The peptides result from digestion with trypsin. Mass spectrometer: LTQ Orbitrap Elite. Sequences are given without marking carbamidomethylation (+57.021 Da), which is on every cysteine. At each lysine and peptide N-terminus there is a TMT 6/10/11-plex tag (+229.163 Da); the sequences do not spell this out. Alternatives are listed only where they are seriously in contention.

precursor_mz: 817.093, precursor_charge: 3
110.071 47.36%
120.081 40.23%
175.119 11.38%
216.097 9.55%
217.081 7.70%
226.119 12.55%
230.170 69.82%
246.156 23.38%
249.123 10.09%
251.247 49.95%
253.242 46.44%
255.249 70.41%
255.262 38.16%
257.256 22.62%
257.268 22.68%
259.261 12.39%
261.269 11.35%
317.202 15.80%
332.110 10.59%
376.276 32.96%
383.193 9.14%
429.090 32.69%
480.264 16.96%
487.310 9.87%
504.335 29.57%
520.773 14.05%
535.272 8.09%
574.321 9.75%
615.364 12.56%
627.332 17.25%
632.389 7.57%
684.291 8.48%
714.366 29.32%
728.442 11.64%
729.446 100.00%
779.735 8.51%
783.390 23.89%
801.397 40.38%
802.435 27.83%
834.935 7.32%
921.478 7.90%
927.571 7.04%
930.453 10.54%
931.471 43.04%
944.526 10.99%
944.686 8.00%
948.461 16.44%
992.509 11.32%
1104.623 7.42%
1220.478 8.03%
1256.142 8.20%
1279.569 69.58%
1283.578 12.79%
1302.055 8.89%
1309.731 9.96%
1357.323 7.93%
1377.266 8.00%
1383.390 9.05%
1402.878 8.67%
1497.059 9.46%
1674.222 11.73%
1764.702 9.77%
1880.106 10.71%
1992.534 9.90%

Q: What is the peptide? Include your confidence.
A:
#1 SYFSSFTDDIISQPQQK (confidence 99%)

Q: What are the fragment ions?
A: 120.081 is immonium F | 230.170 is intact tag | 317.202 is b1 | 332.110 is internal-TDD | 376.276 is y1 | 480.264 is b2 | 487.310 is y2-NH3 | 504.335 is y2 | 615.364 is y3-NH3 | 627.332 is b3 | 632.389 is y3 | 714.366 is b4 | 729.446 is y4 | 783.390 is b5-H2O | 801.397 is b5 | 930.453 is b6-H2O | 944.526 is y6 | 948.461 is b6 | 1279.569 is b9
Likely interfering peptide: ICALDEHVCMAFAGLTADAR, charge 3, m/z 817.40; its peaks: 175.119 is y1 | 246.156 is y2 | 574.321 is b3 | 802.435 is b5 | 921.478 is y9 | 931.471 is b6 | 992.509 is y10 | 1283.578 is y12